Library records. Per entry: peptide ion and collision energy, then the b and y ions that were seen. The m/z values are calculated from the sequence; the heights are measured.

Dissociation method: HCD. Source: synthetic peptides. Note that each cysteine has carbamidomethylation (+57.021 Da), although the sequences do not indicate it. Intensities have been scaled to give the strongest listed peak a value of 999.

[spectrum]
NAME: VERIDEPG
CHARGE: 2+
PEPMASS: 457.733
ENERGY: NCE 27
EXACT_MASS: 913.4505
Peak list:
815.389 40 y7
742.373 999 b6
686.347 50 y6
613.330 190 b5
498.303 20 b4
420.217 40 b7^2+
385.219 40 b3
371.690 40 b6^2+
307.169 10 b5^2+
229.118 30 b2
173.092 709 y2

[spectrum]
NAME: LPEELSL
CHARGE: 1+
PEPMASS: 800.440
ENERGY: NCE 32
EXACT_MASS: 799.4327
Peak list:
687.356 230 y6
669.345 150 b6
582.313 240 b5
469.229 999 b4
340.187 200 b3
219.134 80 y2
211.144 180 b2

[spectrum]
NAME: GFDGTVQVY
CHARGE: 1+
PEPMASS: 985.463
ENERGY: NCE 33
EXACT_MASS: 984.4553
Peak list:
804.389 179 b8
705.320 298 b7
577.262 432 b6
478.193 656 b5
409.208 283 y3
377.146 164 b4
320.124 626 b3
281.150 179 y2
205.097 209 b2
182.081 999 y1

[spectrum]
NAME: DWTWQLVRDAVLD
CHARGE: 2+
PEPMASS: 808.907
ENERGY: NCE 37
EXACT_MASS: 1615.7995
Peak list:
1370.685 230 b11
1315.700 170 y11
1271.617 519 b10
1214.653 440 y10
1200.580 410 b9
1085.553 150 b8
1028.573 440 y9
900.515 539 y8
787.431 300 y7
688.362 380 y6
403.161 410 b3
302.114 999 b2
247.129 759 y2
134.045 60 y1

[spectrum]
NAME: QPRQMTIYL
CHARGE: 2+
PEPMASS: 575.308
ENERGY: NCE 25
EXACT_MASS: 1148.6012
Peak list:
1021.550 77 y8
1018.514 220 b8
855.451 999 b7
742.366 176 b6
641.319 44 b5
510.278 77 b4
509.761 230 b8^2+
428.229 154 b7^2+
371.687 55 b6^2+
295.165 746 y2
132.102 220 y1